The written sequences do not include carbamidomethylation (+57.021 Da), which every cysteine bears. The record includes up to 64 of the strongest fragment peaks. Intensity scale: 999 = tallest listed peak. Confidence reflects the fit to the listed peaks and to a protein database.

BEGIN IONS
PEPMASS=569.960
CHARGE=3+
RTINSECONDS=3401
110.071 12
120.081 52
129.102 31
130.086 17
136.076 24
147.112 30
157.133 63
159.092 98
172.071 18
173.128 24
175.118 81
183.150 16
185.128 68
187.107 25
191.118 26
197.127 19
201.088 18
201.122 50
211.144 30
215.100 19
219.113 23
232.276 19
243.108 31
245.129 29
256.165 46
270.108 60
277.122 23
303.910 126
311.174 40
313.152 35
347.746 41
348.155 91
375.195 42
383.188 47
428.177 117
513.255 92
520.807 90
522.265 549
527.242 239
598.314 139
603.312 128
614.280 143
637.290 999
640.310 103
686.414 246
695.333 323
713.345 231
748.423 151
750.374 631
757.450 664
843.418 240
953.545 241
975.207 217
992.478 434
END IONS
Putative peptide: LAAFEALGNAIDFAER (99%)
Formula: C77H118N20O24
Explained intensity: 45%
Bond coverage: 9 of 15
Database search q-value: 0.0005
Observed mass: 1706.858 Da
Order not fixed by the main ion series: L1-A2, F4-A6, G8-A10, A14-E15
Ion assignments:
120.08,imm(F)
157.13,a2
172.07,internal-GN
175.12,y1
185.13,b2
191.12,internal-AF-CO
201.09,internal-EA
219.11,internal-AF
243.11,internal-GNA
256.17,b3
348.16,internal-AFE
375.20,y3
522.27,y4
603.31,b6
637.29,y5
750.37,y6
992.48,y9

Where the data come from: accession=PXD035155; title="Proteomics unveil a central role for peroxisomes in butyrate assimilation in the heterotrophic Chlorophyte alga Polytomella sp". Material from Polytomella sp. SAG 198.80 was analysed. Sample conditions: strain: SAG 198.80; material: cells; medium: HAP medium with acetate (1 gC/L); time: exponential growth phase. Protease: trypsin. MS used: Q Exactive HF.